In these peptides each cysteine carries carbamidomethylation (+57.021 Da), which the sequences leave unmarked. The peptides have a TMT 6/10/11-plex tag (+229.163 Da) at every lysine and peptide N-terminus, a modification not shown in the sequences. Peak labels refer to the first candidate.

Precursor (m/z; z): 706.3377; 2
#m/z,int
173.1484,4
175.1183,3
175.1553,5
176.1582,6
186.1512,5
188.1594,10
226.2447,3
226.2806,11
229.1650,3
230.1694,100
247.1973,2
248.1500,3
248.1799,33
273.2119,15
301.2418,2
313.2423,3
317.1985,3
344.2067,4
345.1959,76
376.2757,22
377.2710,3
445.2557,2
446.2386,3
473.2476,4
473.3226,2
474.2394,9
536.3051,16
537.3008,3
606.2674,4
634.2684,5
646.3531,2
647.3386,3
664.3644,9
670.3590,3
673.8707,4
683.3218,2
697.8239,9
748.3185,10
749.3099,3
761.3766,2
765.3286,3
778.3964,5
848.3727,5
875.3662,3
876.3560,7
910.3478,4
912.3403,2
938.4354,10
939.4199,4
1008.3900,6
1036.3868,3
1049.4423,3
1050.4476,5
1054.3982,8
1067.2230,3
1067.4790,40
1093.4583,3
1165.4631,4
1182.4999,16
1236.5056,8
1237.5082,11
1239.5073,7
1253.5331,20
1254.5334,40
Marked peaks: 376.28 [y1], 536.31 [y2], 664.36 [y3], 778.40 [y4], 938.44 [y5], 1067.48 [y6], 345.20 [b1], 474.24 [b2], 634.27 [b3], 748.32 [b4], 1036.39 [b6], 646.35 [y3-H2O], 647.34 [y3-NH3], 761.38 [y4-NH3], 1050.45 [y6-NH3], 317.20 [a1], 446.24 [a2], 606.27 [a3], 697.82 [prec-NH3^2], 230.17 [cleaved tag]
Ranked matches: {"N[Deamidated]ECNQCK": 0.99}
Mods: deamidation on N1; Explained intensity: 53%; Protein: RNA-binding protein FUS (FUS, P35637); Location: 442-448

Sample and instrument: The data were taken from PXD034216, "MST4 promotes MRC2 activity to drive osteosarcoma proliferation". Sample organism: Homo sapiens. Recorded for this sample: strain: SaOS-2; material: osteosarcoma cells; tmt mix: MST4 overexpression and empty vector control, three replicates each. Protease: trypsin. How were the spectra acquired? On Orbitrap Fusion, using HCD.